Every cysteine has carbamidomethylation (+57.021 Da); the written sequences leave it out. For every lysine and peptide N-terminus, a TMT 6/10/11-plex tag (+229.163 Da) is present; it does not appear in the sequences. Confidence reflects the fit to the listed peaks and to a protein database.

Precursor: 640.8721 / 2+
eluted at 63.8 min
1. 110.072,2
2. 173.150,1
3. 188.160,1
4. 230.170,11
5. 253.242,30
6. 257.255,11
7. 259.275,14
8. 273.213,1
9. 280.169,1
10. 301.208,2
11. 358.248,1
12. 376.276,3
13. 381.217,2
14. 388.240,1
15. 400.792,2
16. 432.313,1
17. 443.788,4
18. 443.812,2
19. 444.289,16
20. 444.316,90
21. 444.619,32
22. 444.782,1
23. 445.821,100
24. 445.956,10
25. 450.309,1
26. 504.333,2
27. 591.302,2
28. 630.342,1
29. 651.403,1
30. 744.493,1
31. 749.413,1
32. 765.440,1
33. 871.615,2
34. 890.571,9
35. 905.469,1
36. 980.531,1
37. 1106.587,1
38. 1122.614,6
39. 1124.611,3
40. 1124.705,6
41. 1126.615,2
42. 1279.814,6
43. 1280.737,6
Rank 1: ASQNFGAK [90%]
Monoisotopic mass: 1279.7290 Da
Matched intensity: 9%
Bonds covered: 6 of 7
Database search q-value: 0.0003
Measured neutral mass: 1279.730 Da
Order not fixed by the main ion series: G6-A7
Labelled peaks: 376.276: y1, 504.333: y3, 651.403: y4, 765.440: y5, 980.531: y7, 301.208: b1, 388.240: b2, 630.342: b4, 905.469: b7, 273.213: a1, 1280.737: precursor, 230.170: intact tag

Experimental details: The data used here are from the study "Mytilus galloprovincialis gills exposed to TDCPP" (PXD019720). The sample derives from Mytilus galloprovincialis. Experimental condition: run type: fraction series; material: gills; mixed conditions: control, solvent control (acetone) and TDCPP 10 µg/L at 7 and 28 days; extract: high pH reversed-phase peptide fraction; fraction: fraction 6. Proteins were proteolysed with trypsin. Spectra from LTQ Orbitrap Elite.